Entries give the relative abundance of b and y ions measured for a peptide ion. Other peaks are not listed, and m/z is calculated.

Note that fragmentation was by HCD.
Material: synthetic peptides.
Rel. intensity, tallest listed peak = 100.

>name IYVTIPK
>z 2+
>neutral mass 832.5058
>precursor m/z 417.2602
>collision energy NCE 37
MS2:
147.113|14.3 y1
244.166|100.0 y2
277.155|5.7 b2
357.250|4.8 y3
458.297|2.9 y4
477.271|0.6 b4
557.366|5.8 y5
720.429|2.5 y6
//

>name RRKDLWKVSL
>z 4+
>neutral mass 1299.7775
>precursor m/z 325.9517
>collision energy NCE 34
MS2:
132.102|20.3 y1
157.108|5.4 b2(2+)
186.115|4.3 b4(3+)
219.134|12.1 y2
221.156|9.2 b3(2+)
278.669|100.0 b4(2+)
285.836|3.8 b6(3+)
313.210|7.8 b2
318.202|0.8 y3
328.535|2.4 b7(3+)
335.211|10.1 b5(2+)
361.558|5.2 b8(3+)
390.568|3.7 b9(3+)
428.251|32.7 b6(2+)
441.304|1.6 b3
446.297|11.8 y4
492.299|31.3 b7(2+)
541.833|0.7 b8(2+)
556.331|5.8 b4
669.415|4.1 b5
855.495|5.2 b6
//

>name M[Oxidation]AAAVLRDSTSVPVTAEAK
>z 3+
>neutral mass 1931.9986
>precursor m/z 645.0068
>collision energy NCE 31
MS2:
147.113|9.6 y1
218.150|21.1 y2
219.080|39.5 b2
290.117|24.4 b3
347.193|5.6 y3
358.203|36.6 y7(2+)
361.154|8.6 b4
407.737|1.8 y8(2+)
418.230|6.7 y4
460.222|4.4 b5
466.237|3.7 b9(2+)
516.761|2.6 b10(2+)
519.277|25.6 y5
560.277|3.0 b11(2+)
573.307|1.6 b6
618.346|8.9 y6
680.857|3.9 y13(2+)
715.398|100.0 y7
737.399|16.5 y14(2+)
786.933|21.7 y15(2+)
814.467|4.9 y8
822.452|58.3 y16(2+)
844.435|2.2 b8
857.970|66.2 y17(2+)
893.489|22.6 y18(2+)
901.499|10.0 y9
931.467|1.4 b9
1002.547|1.9 y10
1032.514|2.3 b10
1119.546|8.8 b11
1218.615|10.1 b12
//

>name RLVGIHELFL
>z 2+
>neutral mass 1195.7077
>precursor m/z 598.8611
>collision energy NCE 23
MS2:
270.187|1.3 b5(2+)
270.192|1.3 b2
279.170|12.3 y2
338.716|3.4 b6(2+)
369.261|1.4 b3
392.254|3.1 y3
403.238|41.6 b7(2+)
459.780|100.0 b8(2+)
521.297|2.6 y4
533.314|88.4 b9(2+)
539.366|9.1 b5
658.356|6.5 y5
676.425|8.1 b6
805.468|9.7 b7
828.461|0.9 y7
918.552|12.1 b8
1065.620|1.3 b9
//

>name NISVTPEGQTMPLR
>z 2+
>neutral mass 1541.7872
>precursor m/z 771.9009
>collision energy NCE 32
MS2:
175.119|8.4 y1
228.134|35.7 b2
315.166|8.8 b3
385.256|12.4 y3
514.763|14.9 y9(2+)
515.282|8.6 b5
516.296|3.9 y4
565.287|8.2 y10(2+)
617.344|3.4 y5
802.424|15.8 y7
931.467|4.4 y8
1028.519|100.0 y9
1129.567|51.7 y10
1228.635|13.2 y11
1315.667|44.7 y12
//

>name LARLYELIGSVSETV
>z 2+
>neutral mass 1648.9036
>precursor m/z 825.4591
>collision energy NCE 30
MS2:
118.086|10.4 y1
219.134|75.9 y2
341.230|9.5 b3
348.177|5.0 y3
430.255|10.4 b7(2+)
435.209|7.7 y4
454.314|3.6 b4
486.797|13.7 b8(2+)
515.308|8.6 b9(2+)
534.277|3.2 y5
558.824|9.5 b10(2+)
617.377|14.1 b5
651.874|7.5 b12(2+)
678.330|4.5 y7
716.396|2.5 b13(2+)
746.420|28.4 b6
766.920|8.3 b14(2+)
791.415|4.2 y8
859.504|57.6 b7
972.588|100.0 b8
1029.609|25.3 b9
1116.641|39.9 b10
1215.710|56.0 b11
1302.742|21.1 b12
1431.784|33.9 b13
//

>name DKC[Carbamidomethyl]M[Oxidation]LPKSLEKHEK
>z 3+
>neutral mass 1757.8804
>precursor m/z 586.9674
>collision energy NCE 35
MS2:
147.113|86.3 y1
244.129|36.0 b2
276.155|29.2 y2
392.222|7.5 y6(2+)
404.160|25.3 b3
413.214|54.3 y3
435.738|26.8 y7(2+)
488.733|9.6 b8(2+)
499.785|11.1 y8(2+)
541.309|30.0 y4
548.311|73.4 y9(2+)
551.195|16.6 b4
604.854|12.9 y10(2+)
664.279|39.7 b5
670.352|33.7 y5
678.371|24.1 y11(2+)
742.373|15.2 b12(2+)
758.387|100.0 y12(2+)
783.436|26.5 y6
870.468|68.5 y7
998.563|17.7 y8
1095.616|32.9 y9
//

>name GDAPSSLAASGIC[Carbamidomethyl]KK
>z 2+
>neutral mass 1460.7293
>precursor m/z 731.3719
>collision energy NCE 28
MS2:
147.113|4.9 y1
173.056|2.3 b2
244.093|6.6 b3
275.208|2.3 y2
341.146|2.3 b4
428.178|1.6 b5
435.238|7.3 y3
515.210|2.6 b6
517.787|3.7 y10(2+)
548.323|0.9 y4
561.303|2.3 y11(2+)
605.344|7.7 y5
609.829|100.0 y12(2+)
628.294|6.1 b7
645.348|53.0 y13(2+)
692.376|17.6 y6
699.331|5.7 b8
702.861|1.1 y14(2+)
763.413|23.0 y7
770.368|3.6 b9
834.450|34.4 y8
857.400|1.3 b10
914.421|2.6 b11
947.534|11.4 y9
1027.505|1.3 b12
1034.566|9.3 y10
1121.598|10.3 y11
1218.651|10.6 y12
1315.631|1.0 b14
//

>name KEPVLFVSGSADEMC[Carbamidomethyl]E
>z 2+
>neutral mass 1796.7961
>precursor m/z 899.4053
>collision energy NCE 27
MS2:
148.060|13.9 y1
258.145|5.7 b2
308.091|100.0 y2
439.132|14.6 y3
454.266|14.7 b4
567.350|20.7 b5
568.174|4.8 y4
680.343|16.1 b13(2+)
714.419|18.8 b6
813.487|35.8 b7
900.519|10.0 b8
985.324|20.7 y9
1084.392|12.1 y10
1115.609|5.6 b11
1359.679|13.3 b13
1490.720|9.0 b14
//

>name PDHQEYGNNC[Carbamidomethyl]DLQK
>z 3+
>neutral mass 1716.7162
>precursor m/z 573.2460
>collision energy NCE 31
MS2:
147.113|64.9 y1
213.087|11.0 b2
239.606|12.2 b4(2+)
275.171|32.1 y2
304.127|63.7 b5(2+)
332.160|12.4 y5(2+)
350.146|36.7 b3
385.659|24.9 b6(2+)
388.255|32.4 y3
389.182|10.5 y6(2+)
414.170|16.2 b7(2+)
446.203|8.1 y7(2+)
471.191|27.0 b8(2+)
478.204|45.3 b4
503.282|54.2 y4
528.213|21.0 b9(2+)
607.247|100.0 b5
663.313|59.7 y5
665.741|19.4 b11(2+)
770.310|33.5 b6
777.356|60.7 y6
827.332|36.4 b7
891.399|26.6 y7
941.375|20.8 b8
948.420|46.9 y8
1111.484|13.6 y9
//

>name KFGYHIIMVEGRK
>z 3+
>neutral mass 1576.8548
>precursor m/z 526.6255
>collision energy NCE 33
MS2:
147.113|14.3 y1
180.621|0.5 y3(2+)
276.171|2.9 b2
294.677|4.2 y5(2+)
303.214|0.7 y2
317.161|53.2 b5(2+)
333.192|0.9 b3
360.197|7.8 y6(2+)
360.235|26.3 y3
373.703|37.7 b6(2+)
416.739|14.6 y7(2+)
430.245|24.6 b7(2+)
473.281|3.2 y8(2+)
489.278|38.7 y4
495.765|7.0 b8(2+)
496.255|10.3 b4
541.811|15.6 y9(2+)
545.299|2.2 b9(2+)
588.346|53.8 y5
623.342|4.3 y10(2+)
633.314|85.8 b5
638.331|0.9 b11(2+)
651.853|19.1 y11(2+)
716.382|3.1 b12(2+)
719.387|100.0 y6
725.387|41.3 y12(2+)
746.398|29.1 b6
832.471|65.9 y7
859.482|4.3 b7
945.555|13.7 y8
990.523|2.4 b8
1082.614|1.5 y9
//